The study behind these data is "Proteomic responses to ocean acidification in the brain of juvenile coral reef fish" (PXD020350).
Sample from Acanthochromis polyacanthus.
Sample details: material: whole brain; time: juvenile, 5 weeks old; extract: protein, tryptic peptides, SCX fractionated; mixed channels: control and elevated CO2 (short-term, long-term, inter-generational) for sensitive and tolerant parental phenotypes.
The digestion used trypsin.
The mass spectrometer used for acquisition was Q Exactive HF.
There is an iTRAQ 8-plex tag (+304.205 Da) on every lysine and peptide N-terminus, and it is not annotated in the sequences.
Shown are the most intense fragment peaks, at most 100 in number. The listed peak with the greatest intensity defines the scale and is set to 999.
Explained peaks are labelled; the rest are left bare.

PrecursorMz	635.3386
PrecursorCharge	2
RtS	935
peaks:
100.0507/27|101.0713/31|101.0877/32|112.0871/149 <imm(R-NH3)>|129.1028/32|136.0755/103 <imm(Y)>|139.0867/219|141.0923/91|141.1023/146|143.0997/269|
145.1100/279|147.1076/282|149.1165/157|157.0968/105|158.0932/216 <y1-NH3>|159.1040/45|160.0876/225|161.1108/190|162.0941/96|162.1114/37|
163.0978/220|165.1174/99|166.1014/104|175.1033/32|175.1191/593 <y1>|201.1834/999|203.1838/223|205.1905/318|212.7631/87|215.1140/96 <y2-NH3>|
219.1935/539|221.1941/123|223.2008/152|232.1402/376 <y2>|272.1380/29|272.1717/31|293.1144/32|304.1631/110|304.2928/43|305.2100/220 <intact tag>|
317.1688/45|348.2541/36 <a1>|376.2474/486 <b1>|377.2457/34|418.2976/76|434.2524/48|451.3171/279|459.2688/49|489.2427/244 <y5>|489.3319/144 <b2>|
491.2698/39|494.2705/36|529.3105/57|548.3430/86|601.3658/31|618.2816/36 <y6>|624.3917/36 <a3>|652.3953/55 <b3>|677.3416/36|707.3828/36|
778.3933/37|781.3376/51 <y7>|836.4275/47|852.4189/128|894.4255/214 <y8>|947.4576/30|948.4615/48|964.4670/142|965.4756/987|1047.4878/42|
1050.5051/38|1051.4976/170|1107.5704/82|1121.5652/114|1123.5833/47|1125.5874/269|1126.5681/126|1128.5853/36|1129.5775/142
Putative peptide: ALYEAGEGR (0.99)
Formula: C48[13C]7H88N15[15N]O18
Theoretical neutral mass: 1268.6668 Da
Precursor error: -3.2 ppm
Matched intensity: 26%
Protein match: Annexin (A0A3Q1FNU8)
Location: 195-203